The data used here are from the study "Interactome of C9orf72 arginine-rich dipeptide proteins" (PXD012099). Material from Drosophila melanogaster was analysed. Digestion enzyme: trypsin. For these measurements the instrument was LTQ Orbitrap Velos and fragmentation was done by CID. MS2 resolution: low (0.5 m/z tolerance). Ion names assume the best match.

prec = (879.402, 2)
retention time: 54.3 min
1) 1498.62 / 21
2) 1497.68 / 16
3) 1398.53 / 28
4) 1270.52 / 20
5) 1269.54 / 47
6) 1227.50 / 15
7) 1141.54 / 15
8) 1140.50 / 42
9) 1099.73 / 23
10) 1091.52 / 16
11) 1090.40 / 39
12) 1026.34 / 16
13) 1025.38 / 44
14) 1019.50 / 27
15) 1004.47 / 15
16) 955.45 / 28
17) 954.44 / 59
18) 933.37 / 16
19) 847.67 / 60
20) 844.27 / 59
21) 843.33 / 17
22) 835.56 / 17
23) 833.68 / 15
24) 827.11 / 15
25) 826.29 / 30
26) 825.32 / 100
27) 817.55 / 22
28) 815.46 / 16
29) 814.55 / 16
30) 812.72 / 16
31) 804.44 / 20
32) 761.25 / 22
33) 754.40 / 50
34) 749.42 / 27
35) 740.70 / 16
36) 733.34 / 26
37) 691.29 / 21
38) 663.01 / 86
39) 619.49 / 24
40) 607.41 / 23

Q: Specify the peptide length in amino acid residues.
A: A total of 15 residues.

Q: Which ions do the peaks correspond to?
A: 607.41 (y5), 754.40 (y6 +M(+15.99)), 825.32 (y7 +A), 954.44 (y8 +E), 1025.38 (y9 +A), 1140.50 (y10 +D), 1269.54 (y11 +E), 1398.53 (y12 +E), 1497.68 (y13 +V), 749.42 (y13(2+)), 733.34 (b6), 804.44 (b7 +A), 933.37 (b8 +E), 1004.47 (b9 +A), 1498.62 (b13), 826.29 (y7 M+1), 955.45 (y8 M+1), 1026.34 (y9 M+1), 1141.54 (y10 M+1), 1270.52 (y11 M+1)

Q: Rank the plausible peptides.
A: FLVEEDAEAM(+15.99)M(+15.99)AELK
Probability: 0.99
Not ruled out: none

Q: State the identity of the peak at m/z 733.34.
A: It is b6 at m/z 733.34: the first 6 residues (FLVEED), charge 1+.

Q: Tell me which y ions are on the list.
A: y5, y6, y7, y8, y9, y10, y11, y12 and y13.

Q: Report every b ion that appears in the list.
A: b6, b7, b8, b9 and b13.